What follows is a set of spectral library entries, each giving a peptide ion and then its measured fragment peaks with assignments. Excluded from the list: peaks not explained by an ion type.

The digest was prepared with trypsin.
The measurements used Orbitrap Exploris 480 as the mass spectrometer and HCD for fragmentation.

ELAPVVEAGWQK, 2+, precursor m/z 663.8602
1013.55 ... 1.00 [y9]
817.43 ... 0.85 [y7]
507.28 ... 0.78 [y9(2+)]
215.14 ... 0.53 [a2]
243.14 ... 0.45 [b2]
718.36 ... 0.43 [y6]
169.13 ... 0.39 [internal-PV-28]
197.13 ... 0.38 [internal-PV]
129.10 ... 0.29 [y1-18]
916.50 ... 0.27 [y8]
589.31 ... 0.26 [y5]
1084.58 ... 0.25 [y10]
518.28 ... 0.17 [y4]
268.17 ... 0.14 [internal-APV]
542.79 ... 0.12 [y10(2+)]
147.11 ... 0.11 [y1]
225.12 ... 0.09 [b2-18]
314.17 ... 0.09 [b3]
169.10 ... 0.08 [internal-AP]
425.24 ... 0.08 [internal-PVVE]
296.20 ... 0.08 [internal-PVV]
496.28 ... 0.07 [internal-PVVEA]
130.09 ... 0.06 [y1-17]
296.16 ... 0.06 [b3-18]
258.15 ... 0.05 [y2-17]
275.17 ... 0.05 [y2]
461.25 ... 0.05 [y3]
492.28 ... 0.05 [b5-18]
141.10 ... 0.05 [internal-AP-28]
700.35 ... 0.05 [y6-18]
553.30 ... 0.04 [internal-PVVEAG]
102.06 ... 0.04 [a1]
229.12 ... 0.03 [internal-VE]
Match confidence: 99%

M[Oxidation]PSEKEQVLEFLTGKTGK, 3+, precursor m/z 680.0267
591.35 ... 1.00 [y6]
851.51 ... 0.57 [y8]
980.55 ... 0.55 [y9]
704.43 ... 0.54 [y7]
129.10 ... 0.50 [y1-18]
659.03 ... 0.39 [precursor-64(3+) iso1]
120.08 ... 0.38 [imm F]
490.30 ... 0.30 [y5]
1093.64 ... 0.29 [y10]
594.29 ... 0.26 [b10(2+)]
658.69 ... 0.25 [precursor-64(3+)]
529.77 ... 0.19 [b9(2+)]
945.45 ... 0.19 [b8]
946.02 ... 0.17 [y17(2+)]
674.36 ... 0.17 [precursor-17(3+)]
897.50 ... 0.16 [y16(2+)]
473.22 ... 0.15 [b8(2+)]
668.32 ... 0.15 [b11(2+) iso1]
667.82 ... 0.14 [b11(2+)]
245.10 ... 0.13 [b2]
547.32 ... 0.13 [y10(2+)]
243.14 ... 0.13 [internal-LE]
181.10 ... 0.13 [b2-64]
305.18 ... 0.12 [y3]
962.53 ... 0.12 [y9-18]
147.11 ... 0.12 [y1]
215.14 ... 0.11 [internal-LT]
426.26 ... 0.11 [y8(2+)]
102.06 ... 0.11 [imm E]
204.14 ... 0.10 [y2]
390.20 ... 0.09 [internal-LEF]
287.18 ... 0.09 [y3-18]
853.98 ... 0.09 [y15(2+)]
585.28 ... 0.08 [b10-18(2+)]
481.78 ... 0.08 [y9-18(2+)]
Match confidence: 99%

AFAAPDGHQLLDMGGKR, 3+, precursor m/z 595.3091
712.36 ... 1.00 [y13(2+)]
191.12 ... 0.62 [a2]
120.08 ... 0.55 [imm F]
219.11 ... 0.48 [b2]
783.40 ... 0.47 [y15(2+)]
290.15 ... 0.38 [b3]
747.88 ... 0.35 [y14(2+)]
548.30 ... 0.20 [y5]
776.41 ... 0.19 [y7]
606.33 ... 0.19 [y11(2+)]
104.05 ... 0.18 [imm M]
175.12 ... 0.18 [y1]
1017.56 ... 0.17 [y9]
889.50 ... 0.17 [y8]
703.86 ... 0.14 [y13-17(2+)]
664.33 ... 0.12 [y12(2+) iso1]
703.36 ... 0.12 [y13-18(2+)]
663.33 ... 0.11 [y6]
663.84 ... 0.10 [y12(2+)]
110.07 ... 0.08 [imm H]
361.19 ... 0.07 [b4]
Match confidence: 99%

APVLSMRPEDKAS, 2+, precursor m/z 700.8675
648.35 ... 1.00 [b12(2+)]
1133.57 ... 0.91 [y10]
1020.49 ... 0.87 [y9]
665.35 ... 0.77 [y12(2+)]
169.10 ... 0.73 [b2]
268.17 ... 0.61 [b3]
612.83 ... 0.60 [b11(2+)]
1232.64 ... 0.45 [y11]
141.10 ... 0.39 [a2]
691.86 ... 0.35 [precursor-18(2+)]
933.46 ... 0.27 [y8]
639.34 ... 0.26 [b12-18(2+)]
1096.55 ... 0.24 [b10]
197.13 ... 0.24 [internal-PV]
381.25 ... 0.24 [b4]
915.45 ... 0.18 [y8-18]
616.82 ... 0.18 [y11(2+)]
755.43 ... 0.17 [b7]
169.13 ... 0.16 [internal-PV-28]
646.31 ... 0.15 [y6]
567.29 ... 0.15 [y10(2+)]
981.53 ... 0.13 [b9]
353.26 ... 0.13 [a4]
305.18 ... 0.13 [y3]
310.21 ... 0.11 [internal-PVL]
656.35 ... 0.10 [y12-18(2+)]
603.82 ... 0.10 [b11-18(2+)]
1002.47 ... 0.10 [y9-18]
468.29 ... 0.09 [b5]
420.21 ... 0.09 [y4]
802.40 ... 0.08 [y7]
240.17 ... 0.07 [a3]
250.16 ... 0.07 [b3-18]
177.09 ... 0.06 [y2]
541.27 ... 0.06 [internal-PEDKA]
Match confidence: 99%

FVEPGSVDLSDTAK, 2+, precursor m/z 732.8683
1089.55 ... 1.00 [y11]
219.15 ... 0.75 [a2]
545.28 ... 0.64 [y11(2+)]
247.15 ... 0.51 [b2]
749.37 ... 0.38 [y7]
120.08 ... 0.23 [imm F]
992.50 ... 0.21 [y10]
634.34 ... 0.16 [y6]
848.44 ... 0.16 [y8]
1218.59 ... 0.15 [y12]
521.26 ... 0.12 [y5]
376.19 ... 0.11 [b3]
935.47 ... 0.11 [y9]
1200.58 ... 0.10 [y12-18]
536.27 ... 0.06 [y11-18(2+)]
1071.54 ... 0.05 [y11-18]
456.21 ... 0.05 [internal-PGSVD]
319.20 ... 0.04 [y3]
155.08 ... 0.04 [internal-PG]
242.12 ... 0.03 [internal-PGS]
229.12 ... 0.03 [internal-VE]
147.11 ... 0.03 [y1]
218.15 ... 0.02 [y2]
609.80 ... 0.02 [y12(2+)]
102.06 ... 0.02 [imm E]
129.10 ... 0.02 [y1-18]
974.49 ... 0.02 [y10-18]
341.18 ... 0.02 [internal-PGSV]
201.12 ... 0.02 [y2-17]
348.20 ... 0.01 [a3]
569.30 ... 0.01 [internal-PGSVDL]
Match confidence: 99%